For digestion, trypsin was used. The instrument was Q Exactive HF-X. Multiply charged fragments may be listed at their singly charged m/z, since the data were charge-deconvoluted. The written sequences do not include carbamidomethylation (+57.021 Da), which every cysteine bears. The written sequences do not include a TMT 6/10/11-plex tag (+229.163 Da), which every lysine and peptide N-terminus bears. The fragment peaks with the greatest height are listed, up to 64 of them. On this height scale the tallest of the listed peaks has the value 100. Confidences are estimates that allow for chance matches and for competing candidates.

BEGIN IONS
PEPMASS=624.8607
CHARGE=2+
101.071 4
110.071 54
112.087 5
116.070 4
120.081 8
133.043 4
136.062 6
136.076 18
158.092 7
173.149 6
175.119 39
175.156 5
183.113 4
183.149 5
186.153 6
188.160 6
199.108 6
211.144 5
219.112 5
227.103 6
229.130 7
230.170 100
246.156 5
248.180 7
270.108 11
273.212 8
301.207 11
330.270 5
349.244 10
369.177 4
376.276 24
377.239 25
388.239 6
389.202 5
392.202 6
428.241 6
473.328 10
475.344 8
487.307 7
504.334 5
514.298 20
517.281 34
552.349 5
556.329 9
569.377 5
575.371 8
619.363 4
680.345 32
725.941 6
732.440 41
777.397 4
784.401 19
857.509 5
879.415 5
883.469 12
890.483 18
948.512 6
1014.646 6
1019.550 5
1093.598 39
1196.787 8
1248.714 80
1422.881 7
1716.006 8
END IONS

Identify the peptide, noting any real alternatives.
ATDYPLIAR
Probability: 0.99
Close rivals: none

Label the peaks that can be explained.
175.119 is y1, 246.156 is y2, 569.377 is y5, 732.440 is y6, 948.512 is y8, 301.207 is b1, 517.281 is b3, 680.345 is b4, 777.397 is b5, 890.483 is b6, 158.092 is y1-17, 229.130 is y2-17, 552.349 is y5-17, 273.212 is a1, 1248.714 is precursor, 112.087 is imm R-17, 136.076 is imm Y, 230.170 is tag ion